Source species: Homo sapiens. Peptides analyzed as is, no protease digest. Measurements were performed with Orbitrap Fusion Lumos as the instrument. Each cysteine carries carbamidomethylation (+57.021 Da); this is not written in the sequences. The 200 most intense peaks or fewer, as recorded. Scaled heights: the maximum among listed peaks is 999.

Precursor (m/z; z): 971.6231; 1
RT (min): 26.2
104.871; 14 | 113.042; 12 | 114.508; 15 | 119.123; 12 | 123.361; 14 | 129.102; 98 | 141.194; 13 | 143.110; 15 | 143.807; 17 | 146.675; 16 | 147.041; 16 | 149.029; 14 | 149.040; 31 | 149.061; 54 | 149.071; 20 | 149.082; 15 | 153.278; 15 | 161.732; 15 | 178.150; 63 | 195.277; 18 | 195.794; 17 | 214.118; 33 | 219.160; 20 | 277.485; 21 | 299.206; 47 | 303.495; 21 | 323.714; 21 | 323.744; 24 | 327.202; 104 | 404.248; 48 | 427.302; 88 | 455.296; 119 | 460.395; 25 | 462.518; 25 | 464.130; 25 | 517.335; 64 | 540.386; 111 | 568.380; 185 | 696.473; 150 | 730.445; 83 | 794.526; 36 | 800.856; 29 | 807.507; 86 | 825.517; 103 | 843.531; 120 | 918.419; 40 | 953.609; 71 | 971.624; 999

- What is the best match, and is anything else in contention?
  KLGGVIKEK [0.99]

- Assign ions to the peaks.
  971.624 -> parent, 568.380 -> b(6), 696.473 -> b(7), 843.531 -> y(8), 455.296 -> b(5), 540.386 -> a(6), 327.202 -> int(LGGV), 825.517 -> b(8), 129.102 -> y(1)-H2O, 427.302 -> a(5), 807.507 -> b(8)-H2O, 730.445 -> y(7), 953.609 -> parent-H2O, 517.335 -> y(4), 404.248 -> y(3), 299.206 -> b(3), 214.118 -> int(GGV)